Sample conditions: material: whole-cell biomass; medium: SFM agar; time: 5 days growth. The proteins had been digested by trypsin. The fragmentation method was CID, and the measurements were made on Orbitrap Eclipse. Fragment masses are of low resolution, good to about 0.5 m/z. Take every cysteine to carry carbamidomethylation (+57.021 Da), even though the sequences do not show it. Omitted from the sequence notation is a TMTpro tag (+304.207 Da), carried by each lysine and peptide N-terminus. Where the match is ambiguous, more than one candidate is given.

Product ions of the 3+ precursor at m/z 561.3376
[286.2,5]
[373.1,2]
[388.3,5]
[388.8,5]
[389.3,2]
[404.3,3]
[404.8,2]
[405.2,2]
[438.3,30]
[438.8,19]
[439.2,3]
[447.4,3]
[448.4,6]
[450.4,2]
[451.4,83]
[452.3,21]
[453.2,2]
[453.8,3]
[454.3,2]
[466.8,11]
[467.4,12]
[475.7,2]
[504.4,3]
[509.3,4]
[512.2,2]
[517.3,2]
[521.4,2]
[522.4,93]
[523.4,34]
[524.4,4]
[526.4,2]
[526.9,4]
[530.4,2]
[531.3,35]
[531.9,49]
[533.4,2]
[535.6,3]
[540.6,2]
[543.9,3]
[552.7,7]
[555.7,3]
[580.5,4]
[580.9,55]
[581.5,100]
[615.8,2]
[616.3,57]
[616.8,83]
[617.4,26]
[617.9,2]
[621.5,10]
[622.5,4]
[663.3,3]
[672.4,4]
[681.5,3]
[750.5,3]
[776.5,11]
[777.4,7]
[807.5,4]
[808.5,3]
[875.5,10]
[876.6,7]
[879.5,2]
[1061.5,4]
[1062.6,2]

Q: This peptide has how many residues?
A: Residue count: 11.

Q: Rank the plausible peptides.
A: SGDVLVGEVAK
Match probability: 0.99

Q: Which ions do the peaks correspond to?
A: y1 +K 451.4; y2 +A 522.4; y3 +V 621.5; y4 +E 750.5; y5 +G 807.5; y5^2 404.3; y6^2 +V 453.8; b4 663.3; b5 +L 776.5; b5^2 388.8; b6 +V 875.5; b6^2 438.3; b7^2 +G 466.8; b8 +E 1061.5; b8^2 531.3; b9^2 +V 580.9; b10^2 +A 616.8; y2-18 504.4; y1 isotope 452.3; y2 isotope 523.4; y3 isotope 622.5; b8 isotope 1062.6

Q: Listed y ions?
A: y1, y2, y3, y4, y5 and y6.